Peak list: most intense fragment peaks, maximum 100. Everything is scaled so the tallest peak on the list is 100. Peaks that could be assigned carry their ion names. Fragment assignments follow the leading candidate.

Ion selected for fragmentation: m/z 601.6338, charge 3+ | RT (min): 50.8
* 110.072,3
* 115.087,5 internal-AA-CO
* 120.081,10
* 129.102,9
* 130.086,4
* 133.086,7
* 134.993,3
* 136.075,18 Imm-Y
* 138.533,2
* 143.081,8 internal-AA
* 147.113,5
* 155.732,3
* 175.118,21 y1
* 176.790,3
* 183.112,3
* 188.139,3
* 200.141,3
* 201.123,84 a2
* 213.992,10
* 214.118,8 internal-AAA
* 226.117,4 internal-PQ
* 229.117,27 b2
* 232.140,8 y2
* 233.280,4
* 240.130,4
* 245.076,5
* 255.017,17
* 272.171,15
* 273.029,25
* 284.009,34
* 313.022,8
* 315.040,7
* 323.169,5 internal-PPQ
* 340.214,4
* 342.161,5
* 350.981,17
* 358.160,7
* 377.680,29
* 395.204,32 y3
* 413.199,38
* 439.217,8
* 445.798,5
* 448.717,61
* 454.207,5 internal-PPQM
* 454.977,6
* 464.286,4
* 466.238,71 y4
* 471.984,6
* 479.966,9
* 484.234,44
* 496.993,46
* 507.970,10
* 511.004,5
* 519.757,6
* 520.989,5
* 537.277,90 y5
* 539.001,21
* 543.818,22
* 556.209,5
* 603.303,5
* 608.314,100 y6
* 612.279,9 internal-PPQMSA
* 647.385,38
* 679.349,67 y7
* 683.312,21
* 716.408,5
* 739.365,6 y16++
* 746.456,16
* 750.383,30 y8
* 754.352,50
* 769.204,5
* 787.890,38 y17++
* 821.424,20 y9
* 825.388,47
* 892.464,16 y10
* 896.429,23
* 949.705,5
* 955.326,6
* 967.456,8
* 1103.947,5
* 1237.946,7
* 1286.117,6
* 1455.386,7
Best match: N(+0.98)IPPQMSAAAAAAAAAYGR
Chance of being right: 0.99
Mods: deamidation on N1; Calculated mass: 1801.8781 Da; Source protein: Transducin-like enhancer protein 3 (TLE3, Q04726); Position in protein: 394-412; Taxon: Homo sapiens; Observed mass: 1801.880 Da; Stretches of unproven order: N1-I2, P4-A9

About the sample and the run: The sample was taken from Homo sapiens. The fragmentation method was HCD.